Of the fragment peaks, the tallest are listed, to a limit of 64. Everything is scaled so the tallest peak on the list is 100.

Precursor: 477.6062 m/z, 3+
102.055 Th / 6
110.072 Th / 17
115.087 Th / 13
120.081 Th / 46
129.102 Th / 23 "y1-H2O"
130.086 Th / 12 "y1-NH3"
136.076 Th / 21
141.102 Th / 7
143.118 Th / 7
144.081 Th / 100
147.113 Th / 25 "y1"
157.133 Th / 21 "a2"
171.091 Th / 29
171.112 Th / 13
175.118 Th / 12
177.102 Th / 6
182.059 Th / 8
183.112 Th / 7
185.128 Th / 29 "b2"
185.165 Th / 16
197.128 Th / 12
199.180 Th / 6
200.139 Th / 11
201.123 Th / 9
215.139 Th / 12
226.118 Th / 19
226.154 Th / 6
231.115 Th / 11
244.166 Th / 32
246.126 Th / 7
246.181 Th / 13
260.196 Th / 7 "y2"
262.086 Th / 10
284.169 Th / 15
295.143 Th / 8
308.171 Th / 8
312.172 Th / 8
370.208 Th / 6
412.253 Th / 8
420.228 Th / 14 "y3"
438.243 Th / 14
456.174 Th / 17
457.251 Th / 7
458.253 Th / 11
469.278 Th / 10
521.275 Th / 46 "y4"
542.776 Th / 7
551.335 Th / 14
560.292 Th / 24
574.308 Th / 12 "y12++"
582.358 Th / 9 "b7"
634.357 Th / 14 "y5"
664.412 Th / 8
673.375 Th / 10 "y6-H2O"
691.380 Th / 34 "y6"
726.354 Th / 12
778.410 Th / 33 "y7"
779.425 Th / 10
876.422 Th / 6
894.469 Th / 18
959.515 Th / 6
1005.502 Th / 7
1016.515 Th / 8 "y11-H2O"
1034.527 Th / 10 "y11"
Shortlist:
* IAVIGAGASGLTC[+57.0215]IK (0.99)
Modified residues: carbamidomethylation on C13
Molecular formula: C62H111N17O19S
Precursor error: +0.3 ppm
Intensity explained: 31%
Cleavages seen: 11 of 14
Protein's organism: Mus musculus

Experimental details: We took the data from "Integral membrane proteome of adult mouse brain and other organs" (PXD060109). In terms of species, the sample is from Mus musculus. Protease: trypsin.